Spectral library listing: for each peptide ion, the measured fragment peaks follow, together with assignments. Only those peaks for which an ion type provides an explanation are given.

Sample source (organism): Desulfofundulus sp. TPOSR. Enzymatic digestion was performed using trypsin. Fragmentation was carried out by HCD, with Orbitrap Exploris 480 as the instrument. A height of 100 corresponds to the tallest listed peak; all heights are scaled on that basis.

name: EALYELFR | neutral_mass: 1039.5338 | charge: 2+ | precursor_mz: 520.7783
- 102.056;8 a1
- 120.082;14 imm. F
- 136.076;74 imm. Y
- 173.093;20 a2
- 175.120;19 y1
- 183.077;9 b2-18
- 201.088;36 b2
- 296.162;11 b3-18
- 305.165;5 y2-17
- 314.171;7 b3
- 322.189;17 y2
- 435.271;36 y3
- 564.316;87 y4
- 727.381;100 y5
- 840.463;43 y6
- 911.507;9 y7
Confidence: firm

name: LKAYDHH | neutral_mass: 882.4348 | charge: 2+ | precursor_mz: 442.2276
- 110.072;64 imm. H
- 156.078;65 y1
- 242.187;26 b2
- 275.126;25 y2-18
- 293.136;25 y2
- 313.227;13 b3
- 385.683;32 y6^2
- 571.222;19 y4
- 624.250;22 y5-18
- 642.254;100 y5
- 770.358;18 y6
Confidence: firm

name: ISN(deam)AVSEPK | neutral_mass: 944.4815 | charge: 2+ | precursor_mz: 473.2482
- 129.103;11 y1-18
- 147.113;5 y1
- 173.129;27 a2
- 183.114;2 b2-18
- 201.125;19 b2
- 226.157;6 y2-18
- 244.166;53 y2
- 274.106;6 internal-SN(deam)A
- 286.141;2 internal-N(deam)AV
- 298.142;5 b3-18
- 316.153;7 b3
- 359.193;2 a4
- 373.172;3 internal-SN(deam)AV
- 387.188;3 b4
- 460.241;20 y4
- 559.311;12 y5
- 630.350;21 y6
- 745.375;53 y7
- 814.404;9 y8-18
- 832.408;100 y8
Confidence: firm

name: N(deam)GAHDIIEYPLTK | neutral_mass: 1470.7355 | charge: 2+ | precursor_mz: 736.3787
- 110.072;51 imm. H
- 129.103;85 y1-18
- 130.087;18 y1-17
- 136.076;44 imm. Y
- 147.113;54 y1
- 183.150;15 internal-PL-28
- 211.145;17 internal-PL
- 230.150;23 y2-18
- 248.162;67 y2
- 312.193;20 internal-PLT
- 353.157;26 a4
- 381.154;41 b4
- 458.300;100 y4
- 496.179;62 b5
- 507.733;10 b9^2
- 581.268;21 a6
- 609.264;64 b6
- 614.837;71 y10^2
- 621.373;38 y5
- 678.865;24 y12^2
- 704.340;14 b7-18
- 722.350;36 b7
- 727.372;57 precursor-18^2
- 750.401;22 y6
- 851.391;77 b8
- 863.487;34 y7
- 976.565;34 y8
- 1014.458;92 b9
- 1091.602;66 y9
- 1224.604;19 b11
Confidence: firm

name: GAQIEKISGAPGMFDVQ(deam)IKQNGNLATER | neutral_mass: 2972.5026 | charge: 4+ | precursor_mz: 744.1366
- 101.071;59 a2
- 102.055;9 imm. E
- 104.053;19 imm. M
- 120.081;24 imm. F
- 129.066;21 b2
- 155.082;34 internal-PG
- 175.119;18 y1
- 257.125;40 b3
- 286.123;14 internal-PGM
- 344.147;14 internal-DVQ(deam)
- 370.209;12 b4
- 405.207;20 y3
- 476.248;32 y4
- 499.249;12 b5
- 548.218;33 internal-PGMFD
- 555.303;10 b12^2
- 565.802;35 y10^2
- 589.334;16 y5
- 622.345;31 y11^2
- 673.674;100 y18^3
- 677.861;11 y12-18^2
- 678.357;12 y12-17^2
- 686.866;26 y12^2
- 703.376;10 y6
- 736.400;46 y13^2
- 760.398;25 y7
- 793.913;66 y14^2
- 827.460;18 b8
- 867.450;77 y15^2
- 874.441;40 y8
- 884.485;19 b9
- 932.975;24 y16^2
- 937.514;10 b10-18
- 938.496;8 b10-17
- 952.974;9 y17-17^2
- 955.524;77 b10
- 961.479;54 y17^2
- 985.477;14 y9-17
- 1001.492;13 y18-17^2
- 1002.499;62 y9
- 1010.007;80 y18^2
- 1109.596;19 b12
- 1117.554;15 y21^2
- 1130.595;36 y10
- 1240.637;9 b13
- 1243.683;15 y11
Confidence: firm